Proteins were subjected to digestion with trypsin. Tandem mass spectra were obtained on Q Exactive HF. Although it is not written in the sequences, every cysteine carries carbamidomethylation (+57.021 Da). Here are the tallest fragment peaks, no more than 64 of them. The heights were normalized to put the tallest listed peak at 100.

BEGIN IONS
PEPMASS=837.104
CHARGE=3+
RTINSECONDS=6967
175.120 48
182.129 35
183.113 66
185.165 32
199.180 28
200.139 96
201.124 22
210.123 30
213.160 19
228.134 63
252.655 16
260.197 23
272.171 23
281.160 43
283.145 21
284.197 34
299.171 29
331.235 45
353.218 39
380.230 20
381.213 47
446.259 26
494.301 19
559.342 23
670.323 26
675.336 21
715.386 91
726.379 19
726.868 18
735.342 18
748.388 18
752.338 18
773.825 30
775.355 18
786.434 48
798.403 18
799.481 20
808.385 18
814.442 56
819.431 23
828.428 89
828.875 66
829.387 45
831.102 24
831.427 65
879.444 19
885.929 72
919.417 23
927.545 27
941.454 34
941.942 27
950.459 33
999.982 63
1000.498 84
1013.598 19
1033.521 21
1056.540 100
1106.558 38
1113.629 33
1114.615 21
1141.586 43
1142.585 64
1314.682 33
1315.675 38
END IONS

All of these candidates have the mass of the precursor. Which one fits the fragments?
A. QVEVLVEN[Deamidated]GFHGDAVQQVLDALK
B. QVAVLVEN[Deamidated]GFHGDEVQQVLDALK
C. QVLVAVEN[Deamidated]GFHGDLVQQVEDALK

QVAVLVEN[Deamidated]GFHGDEVQQVLDALK, choice B. The number of matched b and y ions is 8 for A, 16 for B and 11 for C.

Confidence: fairly confident
Fragment annotation: y2 at 260.20; y3 at 331.24; y4 at 446.26; y5 at 559.34; y9 at 1013.60; y12 at 1314.68; y13^2+ at 726.38; y15^2+ at 828.43; y16^2+ at 885.93; y17^2+ at 950.46; y18^2+ at 999.98; y19^2+ at 1056.54; y21^2+ at 1141.59; b2 at 228.13; b3 at 299.17; b15^2+ at 798.40; y15-H2O^2+ at 819.43; y17-H2O^2+ at 941.45; y17-NH3^2+ at 941.94; b2-H2O at 210.12; b3-H2O at 281.16; b4-H2O at 380.23; b4-NH3 at 381.21; b5-NH3 at 494.30; b13-H2O^2+ at 675.34; a2 at 200.14; precursor-H2O^3+ at 831.10; precursor-NH3^3+ at 831.43; VL-CO internal at 185.17; VL internal at 213.16; AVL internal at 284.20; y12 M+1 at 1315.68